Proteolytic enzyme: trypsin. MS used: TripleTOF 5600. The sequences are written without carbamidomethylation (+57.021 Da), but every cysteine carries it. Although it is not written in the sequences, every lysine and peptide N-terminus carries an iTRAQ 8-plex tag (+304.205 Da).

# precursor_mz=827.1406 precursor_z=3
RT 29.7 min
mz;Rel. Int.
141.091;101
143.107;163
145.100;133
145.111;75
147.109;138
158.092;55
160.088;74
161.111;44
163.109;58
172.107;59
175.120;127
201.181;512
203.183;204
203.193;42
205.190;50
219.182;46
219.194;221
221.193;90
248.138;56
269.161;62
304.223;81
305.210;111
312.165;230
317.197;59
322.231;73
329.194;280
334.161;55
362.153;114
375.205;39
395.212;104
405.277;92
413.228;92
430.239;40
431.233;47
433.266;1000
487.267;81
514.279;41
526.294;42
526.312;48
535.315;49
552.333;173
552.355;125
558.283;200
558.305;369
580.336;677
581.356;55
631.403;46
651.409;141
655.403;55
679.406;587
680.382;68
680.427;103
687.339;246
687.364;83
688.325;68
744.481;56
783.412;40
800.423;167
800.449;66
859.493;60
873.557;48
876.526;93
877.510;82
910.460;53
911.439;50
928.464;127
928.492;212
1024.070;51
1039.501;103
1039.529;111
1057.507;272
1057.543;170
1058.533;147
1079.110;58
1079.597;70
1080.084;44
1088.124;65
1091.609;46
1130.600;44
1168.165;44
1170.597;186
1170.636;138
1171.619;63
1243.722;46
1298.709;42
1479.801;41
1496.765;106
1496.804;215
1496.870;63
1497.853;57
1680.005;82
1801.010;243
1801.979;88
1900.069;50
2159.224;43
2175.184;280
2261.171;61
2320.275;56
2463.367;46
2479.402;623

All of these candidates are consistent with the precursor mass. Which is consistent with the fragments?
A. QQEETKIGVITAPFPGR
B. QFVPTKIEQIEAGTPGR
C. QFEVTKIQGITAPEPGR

The peptide is QFVPTKIEQIEAGTPGR (B). The number of matched b and y ions is 4 for A, 19 for B and 6 for C.

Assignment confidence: 99%
Explained peaks:
mz,ion
433.266,b1
580.336,b2
2479.402,precursor
679.406,b3
558.305,y6
329.194,y3
687.339,y7
1801.010,y14
312.165,y3-NH3
928.492,y9
1170.597,y11
1057.543,y10
800.423,y8
651.409,a3
175.120,y1
552.355,a2
305.210,intact tag
1039.529,y10-H2O
405.277,a1
1680.005,b9
877.510,b5
487.267,y5
859.493,b5-H2O
655.403,b6^2
158.092,y1-NH3
910.460,y9-H2O
1024.070,y16^2
1900.069,y15
631.403,int. PTK
430.239,y4
783.412,y8-NH3